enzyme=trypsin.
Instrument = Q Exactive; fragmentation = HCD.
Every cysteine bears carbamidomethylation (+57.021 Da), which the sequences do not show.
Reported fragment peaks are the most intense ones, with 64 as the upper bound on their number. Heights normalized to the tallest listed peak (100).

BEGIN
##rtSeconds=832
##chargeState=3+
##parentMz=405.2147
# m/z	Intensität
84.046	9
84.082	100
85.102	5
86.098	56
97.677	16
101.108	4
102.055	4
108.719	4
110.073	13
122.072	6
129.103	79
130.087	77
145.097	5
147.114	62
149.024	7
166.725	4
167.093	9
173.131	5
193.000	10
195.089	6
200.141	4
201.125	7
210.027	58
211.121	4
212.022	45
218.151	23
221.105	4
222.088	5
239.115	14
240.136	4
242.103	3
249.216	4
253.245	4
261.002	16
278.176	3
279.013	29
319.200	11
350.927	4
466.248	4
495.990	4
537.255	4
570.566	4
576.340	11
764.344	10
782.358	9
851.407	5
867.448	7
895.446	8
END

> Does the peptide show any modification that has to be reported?
Modifications to report: none.

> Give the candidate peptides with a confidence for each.
  THRNEGSLTAK (confidence 99%)

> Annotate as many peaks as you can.
84.046 is imm E-H2O, 84.082 is imm K-NH3, 86.098 is imm L/I, 101.108 is imm K, 102.055 is imm E, 110.073 is imm H, 129.103 is y1-H2O+, 130.087 is y1-NH3+, 147.114 is y1+, 200.141 is y2-H2O+, 201.125 is y2-NH3+, 211.121 is a2+, 218.151 is y2+, 221.105 is b2-H2O+, 239.115 is b2+, 319.200 is y3+, 537.255 is internal HRNE, 576.340 is y6+, 764.344 is b7-H2O+, 782.358 is b7+, 867.448 is a8+, 895.446 is b8+

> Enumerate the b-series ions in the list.
b2, b7 and b8.

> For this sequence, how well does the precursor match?
The m/z calculates to 405.2143, so the error is +1.0 ppm.